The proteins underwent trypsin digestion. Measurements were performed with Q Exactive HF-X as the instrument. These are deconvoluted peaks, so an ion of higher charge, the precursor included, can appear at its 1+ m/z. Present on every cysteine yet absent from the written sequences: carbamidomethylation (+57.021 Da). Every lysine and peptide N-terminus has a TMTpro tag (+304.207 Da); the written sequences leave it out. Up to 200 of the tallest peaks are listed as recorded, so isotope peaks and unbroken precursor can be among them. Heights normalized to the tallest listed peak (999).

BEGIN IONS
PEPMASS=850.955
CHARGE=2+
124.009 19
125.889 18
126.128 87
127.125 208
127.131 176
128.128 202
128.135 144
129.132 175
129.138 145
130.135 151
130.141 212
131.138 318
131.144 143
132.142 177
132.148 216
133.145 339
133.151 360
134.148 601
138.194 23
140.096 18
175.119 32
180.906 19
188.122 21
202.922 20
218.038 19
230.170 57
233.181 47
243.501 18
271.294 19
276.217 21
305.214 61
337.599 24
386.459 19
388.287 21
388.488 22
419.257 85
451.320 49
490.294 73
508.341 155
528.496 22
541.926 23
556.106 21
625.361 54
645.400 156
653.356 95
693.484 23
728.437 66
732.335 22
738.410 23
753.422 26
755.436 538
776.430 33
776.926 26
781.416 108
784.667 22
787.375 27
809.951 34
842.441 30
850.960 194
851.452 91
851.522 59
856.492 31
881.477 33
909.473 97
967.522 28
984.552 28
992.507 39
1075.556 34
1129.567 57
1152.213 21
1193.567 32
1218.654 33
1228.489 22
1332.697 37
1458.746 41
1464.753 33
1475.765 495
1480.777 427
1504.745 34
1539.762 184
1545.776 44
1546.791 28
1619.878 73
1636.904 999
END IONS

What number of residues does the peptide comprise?
9 residues.

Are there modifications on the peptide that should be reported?
Affirmative: oxidation on M6.

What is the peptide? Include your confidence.
NAYQQM[+15.9949]HGK (confidence 99%)

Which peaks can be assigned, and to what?
126.128: reporter ion, 127.125: reporter ion, 127.131: reporter ion, 128.128: reporter ion, 128.135: reporter ion, 129.132: reporter ion, 129.138: reporter ion, 130.135: reporter ion, 130.141: reporter ion, 131.138: reporter ion, 131.144: reporter ion, 132.142: reporter ion, 132.148: reporter ion, 133.145: reporter ion, 133.151: reporter ion, 134.148: reporter ion, 305.214: tag ion, 419.257: b1, 451.320: y1, 490.294: b2, 508.341: y2, 625.361: a3, 645.400: y3, 653.356: b3, 728.437: y4-CH4SO, 753.422: a4, 781.416: b4, 842.441: precursor-NH3²⁺, 850.960: precursor²⁺, 856.492: y5-CH4SO, 881.477: a5, 909.473: b5, 984.552: y6-CH4SO, 992.507: b6-CH4SO, 1129.567: b7-CH4SO, 1193.567: b7, 1218.654: y8-CH4SO